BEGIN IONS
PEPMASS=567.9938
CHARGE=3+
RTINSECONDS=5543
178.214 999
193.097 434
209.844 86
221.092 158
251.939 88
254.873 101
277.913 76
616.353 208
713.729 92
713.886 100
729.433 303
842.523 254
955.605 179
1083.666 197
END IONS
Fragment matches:
616.353 y5
729.433 y6 +L
842.523 y7 +L
955.605 y8 +L
1083.666 y9 +Q
221.092 b2 +GY
193.097 a2
First choice: GYADIVQLLLAK[GG]GAR
Confidence in the match: very likely
Modified residues: a diglycine remnant of ubiquitin on K12
Calculated monoisotopic mass: 1700.9574 Da
Error: +1.3 ppm
Share of listed intensity explained: 53%
Bonds covered: 6 of 14
Protein: Osteoclast-stimulating factor 1 (OSTF1, Q92882)
Organism: Homo sapiens
Observed mass: 1700.960 Da

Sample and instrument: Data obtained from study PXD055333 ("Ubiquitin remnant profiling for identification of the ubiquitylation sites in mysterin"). The specimen is from Homo sapiens. Recorded for this sample: strain: HEK293T; material: cells; genotype: mysterin RING finger and RZ finger mutant (H4014N/H4509A) overexpression; extract: K-ε-GG ubiquitin remnant peptide enrichment. The protein sample was treated with trypsin for digestion. Fragmentation: HCD; instrument: Orbitrap Fusion Lumos.